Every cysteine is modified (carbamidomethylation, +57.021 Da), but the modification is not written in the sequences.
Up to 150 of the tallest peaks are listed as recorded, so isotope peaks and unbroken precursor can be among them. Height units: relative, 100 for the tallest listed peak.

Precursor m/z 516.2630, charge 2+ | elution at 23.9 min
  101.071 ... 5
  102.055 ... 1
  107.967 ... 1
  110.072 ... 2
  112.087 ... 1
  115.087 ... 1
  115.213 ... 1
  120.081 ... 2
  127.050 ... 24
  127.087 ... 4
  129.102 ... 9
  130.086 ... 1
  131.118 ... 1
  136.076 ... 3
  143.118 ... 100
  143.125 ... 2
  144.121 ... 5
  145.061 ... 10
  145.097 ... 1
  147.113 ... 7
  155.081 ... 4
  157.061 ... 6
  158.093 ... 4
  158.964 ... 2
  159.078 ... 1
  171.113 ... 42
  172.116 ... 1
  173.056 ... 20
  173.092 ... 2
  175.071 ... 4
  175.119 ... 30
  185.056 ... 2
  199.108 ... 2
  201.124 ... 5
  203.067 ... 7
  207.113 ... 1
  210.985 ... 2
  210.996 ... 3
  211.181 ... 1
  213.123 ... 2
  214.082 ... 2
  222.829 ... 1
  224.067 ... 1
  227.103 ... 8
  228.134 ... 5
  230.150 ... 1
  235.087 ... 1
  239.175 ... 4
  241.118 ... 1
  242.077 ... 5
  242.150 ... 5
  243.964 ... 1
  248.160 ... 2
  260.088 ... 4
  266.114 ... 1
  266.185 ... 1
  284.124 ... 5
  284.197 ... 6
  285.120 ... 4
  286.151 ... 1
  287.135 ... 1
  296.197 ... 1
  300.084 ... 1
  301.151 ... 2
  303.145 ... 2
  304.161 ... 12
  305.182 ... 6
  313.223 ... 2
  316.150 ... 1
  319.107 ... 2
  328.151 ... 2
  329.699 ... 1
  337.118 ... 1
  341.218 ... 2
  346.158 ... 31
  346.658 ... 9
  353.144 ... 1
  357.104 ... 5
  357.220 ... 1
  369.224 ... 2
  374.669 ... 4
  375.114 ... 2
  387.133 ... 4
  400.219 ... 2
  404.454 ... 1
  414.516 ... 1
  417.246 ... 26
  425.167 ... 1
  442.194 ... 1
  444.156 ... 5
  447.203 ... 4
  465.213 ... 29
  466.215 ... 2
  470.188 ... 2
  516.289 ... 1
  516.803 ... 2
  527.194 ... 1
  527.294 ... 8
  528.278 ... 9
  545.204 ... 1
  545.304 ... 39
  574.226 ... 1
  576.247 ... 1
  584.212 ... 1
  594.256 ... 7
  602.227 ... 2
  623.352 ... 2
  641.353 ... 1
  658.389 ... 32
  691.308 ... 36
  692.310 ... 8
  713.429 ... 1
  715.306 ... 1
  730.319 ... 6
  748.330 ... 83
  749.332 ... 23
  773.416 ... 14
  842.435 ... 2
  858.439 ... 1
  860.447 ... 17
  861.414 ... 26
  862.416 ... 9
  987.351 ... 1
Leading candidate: GILGPECGTK
Posterior probability: 0.99
Modifications: only the fixed ones | Formula: C43H74N12O15S | Calculated monoisotopic mass: 1030.5117 Da | Mass error: -0.3 ppm | Cleavages seen: 8 of 9 | Neutral mass: 1030.511 Da | Residues the ladder does not order: G1-I2
Annotated peaks: 102.055: imm E, 127.087: GP-CO internal, 129.102: y_1-H2O, 130.086: y_1-NH3, 143.118: a_2, 144.121: a_2 13C, 147.113: y_1, 155.081: GP internal, 159.078: GT internal, 171.113: b_2, 172.116: b_2 13C, 199.108: PE-CO internal, 227.103: PE internal, 230.150: y_2-H2O, 248.160: y_2, 266.114: GPE-H2O internal, 266.185: b_3-H2O, 284.124: GPE internal, 284.197: b_3, 305.182: y_3, 313.223: a_4, 319.107: CGT internal, 341.218: b_4, 346.158: y_6^2, 346.658: y_6^2 13C, 374.669: y_7^2, 387.133: PEC internal, 444.156: GPEC internal, 447.203: y_4-H2O, 465.213: y_4, 466.215: y_4 13C, 545.204: PECGT internal, 576.247: y_5-H2O, 594.256: y_5, 691.308: y_6, 692.310: y_6 13C, 730.319: y_7-H2O, 748.330: y_7, 749.332: y_7 13C, 861.414: y_8, 862.416: y_8 13C

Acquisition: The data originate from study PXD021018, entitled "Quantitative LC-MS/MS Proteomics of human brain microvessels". The analysed material came from Homo sapiens. The sample: material: brain microvessels; extract: tryptic peptides (FASP). The protease here was trypsin. Spectra from Q Exactive HF, fragmentation method HCD.